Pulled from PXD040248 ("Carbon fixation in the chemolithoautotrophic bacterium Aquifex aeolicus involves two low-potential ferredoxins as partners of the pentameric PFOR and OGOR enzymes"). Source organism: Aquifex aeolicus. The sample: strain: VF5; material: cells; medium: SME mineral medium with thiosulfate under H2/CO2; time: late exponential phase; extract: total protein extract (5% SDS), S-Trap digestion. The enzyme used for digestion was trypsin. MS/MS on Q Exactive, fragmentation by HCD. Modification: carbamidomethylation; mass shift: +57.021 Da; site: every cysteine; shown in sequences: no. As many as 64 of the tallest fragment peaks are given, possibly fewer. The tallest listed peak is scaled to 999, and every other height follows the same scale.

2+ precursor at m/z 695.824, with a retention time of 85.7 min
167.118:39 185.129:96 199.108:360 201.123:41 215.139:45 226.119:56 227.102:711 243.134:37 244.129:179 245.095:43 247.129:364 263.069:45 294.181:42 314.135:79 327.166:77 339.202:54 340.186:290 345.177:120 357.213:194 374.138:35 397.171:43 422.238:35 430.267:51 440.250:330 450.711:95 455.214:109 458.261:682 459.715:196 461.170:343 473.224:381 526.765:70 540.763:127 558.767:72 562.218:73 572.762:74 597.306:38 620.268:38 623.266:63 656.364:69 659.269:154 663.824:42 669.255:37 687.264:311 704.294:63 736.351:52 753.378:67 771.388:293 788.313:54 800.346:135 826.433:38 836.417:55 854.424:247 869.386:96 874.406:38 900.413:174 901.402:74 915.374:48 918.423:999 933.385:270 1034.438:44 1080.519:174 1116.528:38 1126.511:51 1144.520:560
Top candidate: KDITPTDM[Oxidation]PELD
How sure: 99%
Mods: oxidation on M8; Chemical formula: C58H95N13O24S; Share of listed intensity explained: 84%; Cleavages seen: 7 of 11; From protein: Chaperonin GroEL (groEL, O67943); Residues: 534-545; Protein's organism: Aquifex aeolicus; Measured neutral mass: 1389.633 Da; Order not fixed by the main ion series: K1-D2, P5-T6, P9-E10, L11-D12
Peak identities:
199.108,int(TP)
215.139,int(IT)
226.119,b2-H2O
227.102,b2-NH3
243.134,int(EL)
244.129,b2
245.095,int(M[Oxidation]P)
247.129,y2
263.069,int(DM[Oxidation])
314.135,int(PTD)
339.202,b3-H2O
340.186,b3-NH3
357.213,b3
374.138,int(M[Oxidation]PE)
430.267,a4
440.250,b4-H2O
450.711,b8-H2O++
455.214,y4-H2O
458.261,b4
459.715,b8++
461.170,int(PTDM[Oxidation])
473.224,y4
572.762,b10++
656.364,b6
663.824,precursor-CH4SO++
687.264,int(PTDM[Oxidation]PE)
753.378,b7-H2O
771.388,b7
854.424,b8-CH4SO
869.386,y8-CH4SO
900.413,b8-H2O
901.402,b8-NH3
915.374,y8-H2O
918.423,b8
933.385,y8
1034.438,y9
1080.519,b10-CH4SO
1116.528,a10
1126.511,b10-H2O
1144.520,b10